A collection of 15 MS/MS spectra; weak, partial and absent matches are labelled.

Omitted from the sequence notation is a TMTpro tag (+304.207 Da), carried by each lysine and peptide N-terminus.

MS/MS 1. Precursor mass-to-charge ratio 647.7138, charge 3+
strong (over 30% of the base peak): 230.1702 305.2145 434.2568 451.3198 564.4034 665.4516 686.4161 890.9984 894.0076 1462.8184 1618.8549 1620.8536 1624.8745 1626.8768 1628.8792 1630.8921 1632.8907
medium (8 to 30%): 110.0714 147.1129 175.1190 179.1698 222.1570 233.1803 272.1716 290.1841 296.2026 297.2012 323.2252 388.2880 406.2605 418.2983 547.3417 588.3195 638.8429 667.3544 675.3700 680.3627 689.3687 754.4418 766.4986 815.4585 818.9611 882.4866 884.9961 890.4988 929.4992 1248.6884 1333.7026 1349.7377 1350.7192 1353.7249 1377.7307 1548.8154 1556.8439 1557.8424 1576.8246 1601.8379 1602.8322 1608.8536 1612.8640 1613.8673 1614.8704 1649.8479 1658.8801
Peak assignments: 451.3198 is y1 +K, 564.4034 is y2 +I, 665.4516 is y3 +T, 766.4986 is y4 +T, 754.4418 is y10^2, 434.2568 is b1 +E, 547.3417 is b2 +L, 588.3195 is b7^2, 638.8429 is b8^2 +T, 1377.7307 is b9 +T, 689.3687 is b9^2, 686.4161 is b3-17, 815.4585 is b4-17, 929.4992 is b5-17, 680.3627 is b9-18^2, 406.2605 is a1, 1349.7377 is a9, 305.2145 is whole tag
Ranking:
* ELRENTQTTIK, confident, 99%
Share of listed intensity explained: 30%

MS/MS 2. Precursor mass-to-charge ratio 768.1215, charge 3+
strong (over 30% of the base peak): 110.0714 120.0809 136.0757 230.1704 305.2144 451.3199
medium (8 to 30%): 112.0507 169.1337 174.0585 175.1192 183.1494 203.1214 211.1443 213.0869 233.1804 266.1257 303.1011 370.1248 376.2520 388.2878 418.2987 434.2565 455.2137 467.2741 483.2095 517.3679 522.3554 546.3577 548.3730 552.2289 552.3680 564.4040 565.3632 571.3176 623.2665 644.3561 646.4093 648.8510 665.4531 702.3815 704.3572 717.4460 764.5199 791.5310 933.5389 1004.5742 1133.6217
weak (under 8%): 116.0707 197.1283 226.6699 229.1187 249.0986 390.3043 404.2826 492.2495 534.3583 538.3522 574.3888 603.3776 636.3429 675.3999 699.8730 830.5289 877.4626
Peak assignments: 451.3199 is y1 +K, 564.4040 is y2 +I, 791.5310 is y4 +NL, 418.2987 is b1 +L, 517.3679 is b2 +V, 646.4093 is b3 +E, 717.4460 is b4 +A, 830.5289 is b5 +L, 933.5389 is b6 +C, 1004.5742 is b7 +A, 1133.6217 is b8 +E, 699.8730 is b10^2 +HQ, 390.3043 is a1, 110.0714 is H immonium, 305.2144 is whole tag
Ranking:
* LVEALCAEHQINLIK, confident, 99%
Share of listed intensity explained: 38%

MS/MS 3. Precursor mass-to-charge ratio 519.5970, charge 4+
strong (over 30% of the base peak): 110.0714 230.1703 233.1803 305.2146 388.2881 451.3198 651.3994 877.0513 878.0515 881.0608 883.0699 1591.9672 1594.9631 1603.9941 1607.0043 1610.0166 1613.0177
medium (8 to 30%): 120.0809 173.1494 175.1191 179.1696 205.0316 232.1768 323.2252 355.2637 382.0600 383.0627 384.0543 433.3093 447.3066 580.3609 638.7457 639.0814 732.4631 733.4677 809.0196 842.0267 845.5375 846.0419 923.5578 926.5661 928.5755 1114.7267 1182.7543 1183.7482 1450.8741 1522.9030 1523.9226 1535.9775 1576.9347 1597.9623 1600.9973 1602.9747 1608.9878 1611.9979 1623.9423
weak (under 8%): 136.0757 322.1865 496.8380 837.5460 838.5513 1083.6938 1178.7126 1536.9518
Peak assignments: 451.3198 is y1 +K, 580.3609 is y2 +E, 651.3994 is y3 +A, 1083.6938 is y4 +K, 1182.7543 is y5 +V, 447.3066 is b3^2 +KGV, 496.8380 is b4^2 +V, 433.3093 is y1-18, 305.2146 is whole tag, 1183.7482 is y5 13C
Ranking:
* KGVVKAEK, fairly confident, 90%
Share of listed intensity explained: 17%

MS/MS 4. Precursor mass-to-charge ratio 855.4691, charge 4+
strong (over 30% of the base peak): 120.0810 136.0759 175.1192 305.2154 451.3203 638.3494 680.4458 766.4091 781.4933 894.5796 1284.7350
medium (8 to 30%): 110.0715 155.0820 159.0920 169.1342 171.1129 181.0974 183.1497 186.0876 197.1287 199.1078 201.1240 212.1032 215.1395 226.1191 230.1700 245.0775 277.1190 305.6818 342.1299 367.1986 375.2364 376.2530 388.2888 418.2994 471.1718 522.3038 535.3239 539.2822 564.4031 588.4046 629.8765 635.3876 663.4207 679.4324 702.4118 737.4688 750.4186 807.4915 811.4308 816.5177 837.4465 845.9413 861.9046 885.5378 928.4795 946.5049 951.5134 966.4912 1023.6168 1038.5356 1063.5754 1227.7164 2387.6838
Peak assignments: 451.3203 is y1 +K, 564.4031 is y2 +L, 679.4324 is y3 +D, 807.4915 is y4 +Q, 629.8765 is b10^2, 811.4308 is b13^2 +M[+15.9949]TD, 928.4795 is b15^2 +SF, 845.9413 is b14-18^2, 120.0810 is F immonium, 305.2154 is whole tag
Ranking:
* RGPTGVIATTM[+15.9949]TDSFLTGQMLLQDLK, fairly confident, 90%
Share of listed intensity explained: 19%

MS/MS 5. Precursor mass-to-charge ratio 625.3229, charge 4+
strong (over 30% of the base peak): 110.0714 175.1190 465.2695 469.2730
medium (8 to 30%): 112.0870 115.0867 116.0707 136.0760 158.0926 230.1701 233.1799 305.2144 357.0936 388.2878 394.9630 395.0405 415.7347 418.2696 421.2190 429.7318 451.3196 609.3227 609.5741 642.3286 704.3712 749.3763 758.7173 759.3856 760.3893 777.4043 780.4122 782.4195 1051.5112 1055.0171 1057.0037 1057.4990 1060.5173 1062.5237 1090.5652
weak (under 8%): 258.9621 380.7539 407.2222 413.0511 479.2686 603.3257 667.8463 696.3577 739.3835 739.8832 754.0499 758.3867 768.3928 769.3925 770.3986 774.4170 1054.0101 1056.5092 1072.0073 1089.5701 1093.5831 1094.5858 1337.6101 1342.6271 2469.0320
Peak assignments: 175.1190 is y1 +R, 469.2730 is y5^2, 429.7318 is b4^2, 479.2686 is b5^2 +V, 158.0926 is y1-17, 704.3712 is b3-17, 421.2190 is b4-17^2, 609.3227 is parent-64^4, 110.0714 is H immonium, 112.0870 is R-17 immonium, 305.2144 is whole tag, 609.5741 is parent-64^4 13C
Ranking:
* MREHVM[+15.9949]NEVDTNKDR, fairly confident, 90%
Share of listed intensity explained: 35%

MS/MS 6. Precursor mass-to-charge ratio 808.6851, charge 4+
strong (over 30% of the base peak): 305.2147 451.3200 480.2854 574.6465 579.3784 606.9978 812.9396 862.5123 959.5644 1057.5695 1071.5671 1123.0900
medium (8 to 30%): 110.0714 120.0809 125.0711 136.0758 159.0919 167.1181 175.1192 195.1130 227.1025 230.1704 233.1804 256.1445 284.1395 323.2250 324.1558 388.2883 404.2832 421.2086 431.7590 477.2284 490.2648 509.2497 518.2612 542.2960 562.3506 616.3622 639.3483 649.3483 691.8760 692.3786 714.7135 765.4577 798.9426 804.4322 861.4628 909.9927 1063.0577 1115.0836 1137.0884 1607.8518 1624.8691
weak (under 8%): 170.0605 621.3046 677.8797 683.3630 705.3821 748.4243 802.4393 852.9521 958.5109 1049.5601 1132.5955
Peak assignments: 451.3200 is y1 +K, 579.3784 is y2 +Q, 765.4577 is y3 +W, 862.5123 is y4 +P, 431.7590 is y4^2, 959.5644 is y5 +P, 480.2854 is y5^2, 1607.8518 is y11, 804.4322 is y11^2, 404.2832 is b1 +V, 616.3622 is b3 +PD, 691.8760 is b10^2, 748.4243 is b11^2 +I, 1624.8691 is b12 +E, 812.9396 is b12^2, 542.2960 is b12^3, 861.4628 is b13^2 +P, 574.6465 is b13^3, 909.9927 is b14^2 +P, 606.9978 is b14^3, 958.5109 is b15^2 +P, 639.3483 is b15^3, 1071.5671 is b17^2 +PE, 714.7135 is b17^3, 1137.0884 is b18^2 +M, 562.3506 is y2-17, 683.3630 is b10-17^2, 852.9521 is b13-17^2, 1063.0577 is b17-17^2, 167.1181 is int(PP-28), 195.1130 is int(PP), 227.1025 is int(EP), 256.1445 is int(PW-28), 284.1395 is int(PW), 324.1558 is int(EPP), 421.2086 is int(EPPP), 509.2497 is int(PPWQ), 518.2612 is int(PPPPE), 159.0919 is W immonium, 305.2147 is whole tag, 692.3786 is b10^2 13C
Ranking:
* VPDRGGRPNEIEPPPPEMPPWQK, confident, 99%
Share of listed intensity explained: 75%

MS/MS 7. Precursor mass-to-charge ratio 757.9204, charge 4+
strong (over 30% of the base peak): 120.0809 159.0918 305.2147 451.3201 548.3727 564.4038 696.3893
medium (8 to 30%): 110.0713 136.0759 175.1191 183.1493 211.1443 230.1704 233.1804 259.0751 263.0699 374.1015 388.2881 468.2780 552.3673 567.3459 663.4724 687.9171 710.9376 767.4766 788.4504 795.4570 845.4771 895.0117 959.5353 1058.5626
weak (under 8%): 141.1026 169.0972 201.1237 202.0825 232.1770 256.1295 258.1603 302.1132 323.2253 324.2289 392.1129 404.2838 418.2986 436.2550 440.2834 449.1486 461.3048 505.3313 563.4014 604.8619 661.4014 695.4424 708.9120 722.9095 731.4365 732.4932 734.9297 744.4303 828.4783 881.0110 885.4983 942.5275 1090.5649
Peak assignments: 451.3201 is y1 +K, 564.4038 is y2 +L, 663.4724 is y3 +V, 468.2780 is b1 +Y, 567.3459 is b2 +V, 696.3893 is b3 +E, 795.4570 is b4 +V, 942.5275 is b5 +F, 687.9171 is b6^2 +K, 731.4365 is b7^2 +S, 788.4504 is b8^2 +N, 845.4771 is b9^2 +N, 895.0117 is b10^2 +V, 959.5353 is b11^2 +E, 1090.5649 is b13^2 +M[+15.9949]D, 440.2834 is a1, 202.0825 is int(SN), 263.0699 is int(M[+15.9949]D), 302.1132 is int(DW), 374.1015 is int(EM[+15.9949]D-18), 392.1129 is int(EM[+15.9949]D), 449.1486 is int(M[+15.9949]DW), 120.0809 is F immonium, 136.0759 is Y immonium, 159.0918 is W immonium, 305.2147 is whole tag
Ranking:
* YVEVFKSNNVEM[+15.9949]DWVLK, confident, 99%
Share of listed intensity explained: 65%

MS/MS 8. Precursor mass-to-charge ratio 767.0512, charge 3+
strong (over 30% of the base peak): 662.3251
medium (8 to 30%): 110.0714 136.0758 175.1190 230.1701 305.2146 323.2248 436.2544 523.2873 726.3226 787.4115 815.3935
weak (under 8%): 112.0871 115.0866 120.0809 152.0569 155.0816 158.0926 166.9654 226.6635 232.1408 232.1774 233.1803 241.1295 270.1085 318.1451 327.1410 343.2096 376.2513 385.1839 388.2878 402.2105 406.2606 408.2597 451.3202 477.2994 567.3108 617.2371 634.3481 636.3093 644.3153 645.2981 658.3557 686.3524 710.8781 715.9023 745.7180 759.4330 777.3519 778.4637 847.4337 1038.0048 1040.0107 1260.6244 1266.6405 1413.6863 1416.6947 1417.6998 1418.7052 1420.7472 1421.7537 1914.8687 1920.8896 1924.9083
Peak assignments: 175.1190 is y1 +R, 726.3226 is y6, 436.2544 is b1 +M, 523.2873 is b2 +S, 686.3524 is b3 +Y, 815.3935 is b4 +E, 787.4115 is b8^2, 158.0926 is y1-17, 402.2105 is y4-64, 662.3251 is y6-64, 777.3519 is y7-64, 1420.7472 is y10-64, 408.2597 is a1, 658.3557 is a3, 745.7180 is parent-64^3, 318.1451 is int(PYG), 759.4330 is int(PNKD), 112.0871 is R-17 immonium, 136.0758 is Y immonium, 305.2146 is whole tag, 1421.7537 is y10-64 13C
Ranking:
* MSYEPNKDPYGSM[+15.9949]R, fairly confident, 90%
Share of listed intensity explained: 57%

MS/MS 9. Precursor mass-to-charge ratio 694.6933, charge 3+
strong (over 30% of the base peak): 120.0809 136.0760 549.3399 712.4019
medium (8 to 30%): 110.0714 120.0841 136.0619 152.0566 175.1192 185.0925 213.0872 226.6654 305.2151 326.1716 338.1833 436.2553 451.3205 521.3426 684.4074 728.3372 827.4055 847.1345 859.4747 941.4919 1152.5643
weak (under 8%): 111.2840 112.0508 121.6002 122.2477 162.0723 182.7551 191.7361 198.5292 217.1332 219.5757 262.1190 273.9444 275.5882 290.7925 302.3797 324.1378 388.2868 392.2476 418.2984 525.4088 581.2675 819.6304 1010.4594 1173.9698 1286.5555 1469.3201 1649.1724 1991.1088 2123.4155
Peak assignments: 175.1192 is y1 +R, 338.1833 is y2 +Y, 581.2675 is y4 +NE, 728.3372 is y5 +F, 827.4055 is y6 +V, 1152.5643 is y9 +PDL, 436.2553 is b1 +M, 549.3399 is b2 +L, 712.4019 is b3 +Y, 859.4747 is b4 +F, 521.3426 is a2, 684.4074 is a3, 185.0925 is int(PD-28), 213.0872 is int(PD), 262.1190 is int(FN), 326.1716 is int(PDL), 120.0809 is F immonium, 136.0760 is Y immonium, 305.2151 is whole tag
Ranking:
* MLYFAPDLVFNEYR, confident, 99%
Share of listed intensity explained: 62%

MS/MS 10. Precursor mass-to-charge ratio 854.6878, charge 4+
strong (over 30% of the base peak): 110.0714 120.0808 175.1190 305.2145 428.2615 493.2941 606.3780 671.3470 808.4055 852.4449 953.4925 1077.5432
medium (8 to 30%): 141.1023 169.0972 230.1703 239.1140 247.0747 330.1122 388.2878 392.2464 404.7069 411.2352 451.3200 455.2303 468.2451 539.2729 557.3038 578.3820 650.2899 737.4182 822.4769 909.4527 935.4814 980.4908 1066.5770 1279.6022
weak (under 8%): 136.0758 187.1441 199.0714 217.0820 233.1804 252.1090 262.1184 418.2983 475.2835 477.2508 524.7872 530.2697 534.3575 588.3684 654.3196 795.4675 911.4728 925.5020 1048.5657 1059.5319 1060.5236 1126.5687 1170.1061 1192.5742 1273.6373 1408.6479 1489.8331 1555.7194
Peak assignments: 175.1190 is y1 +R, 428.2615 is y4 +PGV, 557.3038 is y5 +E, 671.3470 is y6 +N, 808.4055 is y7 +H, 404.7069 is y7^2, 909.4527 is y8 +T, 455.2303 is y8^2, 980.4908 is y9 +A, 1077.5432 is y10 +P, 539.2729 is y10^2, 1192.5742 is y11 +D, 1279.6022 is y12 +S, 1408.6479 is y13 +E, 1555.7194 is y14 +F, 392.2464 is b1 +S, 493.2941 is b2 +T, 606.3780 is b3 +L, 737.4182 is b4 +M, 852.4449 is b5 +D, 953.4925 is b6 +T, 1066.5770 is b7 +L, 1170.1061 is b15^2, 411.2352 is y4-17, 654.3196 is y6-17, 1059.5319 is y10-18, 1060.5236 is y10-17, 530.2697 is y10-18^2, 475.2835 is b2-18, 588.3684 is b3-18, 935.4814 is b6-18, 1048.5657 is b7-18, 578.3820 is a3, 925.5020 is a6, 141.1023 is int(PA-28), 169.0972 is int(PA), 199.0714 is int(DT-18), 217.0820 is int(DT), 239.1140 is int(TH), 247.0747 is int(MD), 252.1090 is int(HN), 262.1184 is int(FN), 534.3575 is int(TK), 650.2899 is int(PATHNE), 795.4675 is int(FNTK), 110.0714 is H immonium, 120.0808 is F immonium, 305.2145 is whole tag
Ranking:
* STLMDTLFNTKFESDPATHNEPGVR, confident, 99%
Share of listed intensity explained: 87%

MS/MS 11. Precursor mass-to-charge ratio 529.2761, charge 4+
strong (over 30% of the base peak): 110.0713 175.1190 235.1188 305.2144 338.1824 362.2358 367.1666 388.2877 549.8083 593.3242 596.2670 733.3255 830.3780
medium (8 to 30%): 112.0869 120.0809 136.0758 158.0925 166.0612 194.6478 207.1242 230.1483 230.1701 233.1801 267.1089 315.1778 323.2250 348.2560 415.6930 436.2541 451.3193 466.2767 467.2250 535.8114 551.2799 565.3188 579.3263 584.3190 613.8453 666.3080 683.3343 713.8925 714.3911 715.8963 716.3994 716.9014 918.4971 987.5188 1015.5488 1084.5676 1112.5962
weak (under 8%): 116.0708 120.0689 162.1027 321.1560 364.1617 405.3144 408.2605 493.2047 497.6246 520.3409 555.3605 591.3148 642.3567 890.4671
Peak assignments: 175.1190 is y1 +R, 338.1824 is y2 +Y, 467.2250 is y3 +E, 596.2670 is y4 +E, 733.3255 is y5 +H, 367.1666 is y5^2, 830.3780 is y6 +P, 415.6930 is y6^2, 436.2541 is b1 +M, 551.2799 is b2 +D, 666.3080 is b3 +D, 549.8083 is b4^2 +K, 593.3242 is b5^2 +S, 158.0925 is y1-17, 321.1560 is y2-17, 584.3190 is b5-18^2, 408.2605 is a1, 207.1242 is int(PH-28), 235.1188 is int(PH), 267.1089 is int(HE), 364.1617 is int(PHE), 493.2047 is int(PHEE), 520.3409 is int(KS), 110.0713 is H immonium, 112.0869 is R-17 immonium, 136.0758 is Y immonium, 305.2144 is whole tag
Ranking:
* MDDKSVPHEEYR, confident, 99%
Share of listed intensity explained: 62%

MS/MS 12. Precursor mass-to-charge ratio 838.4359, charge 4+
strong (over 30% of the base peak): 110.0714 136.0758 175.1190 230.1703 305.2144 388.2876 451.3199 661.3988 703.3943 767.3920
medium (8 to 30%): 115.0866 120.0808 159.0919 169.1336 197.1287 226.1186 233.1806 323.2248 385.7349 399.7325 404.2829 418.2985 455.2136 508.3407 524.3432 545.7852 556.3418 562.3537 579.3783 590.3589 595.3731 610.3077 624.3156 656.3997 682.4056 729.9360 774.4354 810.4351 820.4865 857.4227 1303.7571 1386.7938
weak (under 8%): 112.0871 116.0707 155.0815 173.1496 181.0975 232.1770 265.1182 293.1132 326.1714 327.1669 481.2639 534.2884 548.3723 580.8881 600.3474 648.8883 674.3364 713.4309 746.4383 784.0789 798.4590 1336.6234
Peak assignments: 175.1190 is y1 +R, 1303.7571 is y8, 404.2829 is b1 +V, 590.3589 is b2 +W, 661.3988 is b3 +A, 798.4590 is b4 +H, 399.7325 is b4^2, 481.2639 is b5^2 +Y, 545.7852 is b6^2 +E, 610.3077 is b7^2 +E, 674.3364 is b8^2 +Q, 1386.7938 is y9-64, 326.1714 is int(PVE), 455.2136 is int(PVEE), 110.0714 is H immonium, 112.0871 is R-17 immonium, 136.0758 is Y immonium, 159.0919 is W immonium, 305.2144 is whole tag
Ranking:
* VWAHYEEQPVEEVM[+15.9949]PVLEEKER, fairly confident, 90%
Share of listed intensity explained: 39%

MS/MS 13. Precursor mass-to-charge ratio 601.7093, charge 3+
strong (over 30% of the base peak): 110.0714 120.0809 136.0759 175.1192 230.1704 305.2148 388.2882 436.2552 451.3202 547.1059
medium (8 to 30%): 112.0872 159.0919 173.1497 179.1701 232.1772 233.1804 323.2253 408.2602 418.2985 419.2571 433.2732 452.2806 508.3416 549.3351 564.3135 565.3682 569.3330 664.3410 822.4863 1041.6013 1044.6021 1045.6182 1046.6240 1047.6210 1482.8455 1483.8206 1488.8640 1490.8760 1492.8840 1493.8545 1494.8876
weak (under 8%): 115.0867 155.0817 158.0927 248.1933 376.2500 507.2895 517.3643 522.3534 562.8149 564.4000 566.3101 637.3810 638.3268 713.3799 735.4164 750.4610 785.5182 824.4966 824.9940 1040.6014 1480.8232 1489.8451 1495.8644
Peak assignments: 451.3202 is y1 +K, 508.3416 is y2 +G, 822.4863 is y4 +WQ, 159.0919 is W immonium, 305.2148 is whole tag
Ranking:
* KMLWQGK, leaning, 65%

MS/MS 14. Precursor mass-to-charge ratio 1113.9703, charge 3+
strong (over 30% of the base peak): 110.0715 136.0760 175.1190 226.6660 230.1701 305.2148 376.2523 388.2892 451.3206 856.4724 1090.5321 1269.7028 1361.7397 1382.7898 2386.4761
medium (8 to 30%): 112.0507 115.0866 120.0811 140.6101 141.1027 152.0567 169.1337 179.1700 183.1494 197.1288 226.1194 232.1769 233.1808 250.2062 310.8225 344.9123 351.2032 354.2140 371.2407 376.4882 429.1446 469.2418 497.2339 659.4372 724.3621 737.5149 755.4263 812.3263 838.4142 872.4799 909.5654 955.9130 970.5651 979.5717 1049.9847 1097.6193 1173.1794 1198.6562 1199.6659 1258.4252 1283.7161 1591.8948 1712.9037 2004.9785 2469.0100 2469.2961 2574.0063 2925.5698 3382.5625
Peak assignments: 175.1190 is y1 +R, 371.2407 is y3 +PV, 755.4263 is y7, 856.4724 is y8 +T, 1097.6193 is y10 +QL, 1198.6562 is y11 +T, 1269.7028 is y12 +A, 1382.7898 is y13 +L, 737.5149 is b1 +K, 909.5654 is b3 +GD, 1283.7161 is b7, 979.5717 is b10^2 +ELK, 354.2140 is y3-17, 970.5651 is b10-18^2, 305.2148 is whole tag, 1199.6659 is y11 13C
Ranking:
* KGDSSAEELKLATQLTGPVMPVR, confident, 99%
Share of listed intensity explained: 28%

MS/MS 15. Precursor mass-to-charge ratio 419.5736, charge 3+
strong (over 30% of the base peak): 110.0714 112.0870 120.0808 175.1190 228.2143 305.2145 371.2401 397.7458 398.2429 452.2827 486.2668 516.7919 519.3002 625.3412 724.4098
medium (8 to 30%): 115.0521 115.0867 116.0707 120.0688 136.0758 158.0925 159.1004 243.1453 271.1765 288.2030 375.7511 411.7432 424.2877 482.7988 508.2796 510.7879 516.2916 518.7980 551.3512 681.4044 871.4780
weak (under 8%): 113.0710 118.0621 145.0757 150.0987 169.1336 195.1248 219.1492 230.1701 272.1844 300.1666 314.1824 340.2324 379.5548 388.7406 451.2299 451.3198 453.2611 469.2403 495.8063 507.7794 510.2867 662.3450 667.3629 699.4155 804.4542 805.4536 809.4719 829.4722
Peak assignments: 175.1190 is y1 +R, 288.2030 is y2 +I, 452.2827 is b1 +F, 551.3512 is b2 +V, 411.7432 is b4^2 +RD, 158.0925 is y1-17, 271.1765 is y2-17, 371.2401 is y3-64, 486.2668 is y4-64, 805.4536 is b4-17, 424.2877 is a1, 398.2429 is parent-64^3, 112.0870 is R-17 immonium, 120.0808 is F immonium, 305.2145 is whole tag
Ranking:
* FVRDM[+15.9949]IR, confident, 99%
Share of listed intensity explained: 45%

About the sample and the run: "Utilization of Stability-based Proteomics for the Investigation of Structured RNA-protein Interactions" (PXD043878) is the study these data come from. organism=Homo sapiens. Recorded for this sample: strain: LNCaP; material: nuclear lysate. The enzyme used for digestion was trypsin. These are HCD spectra acquired on Orbitrap Exploris 480.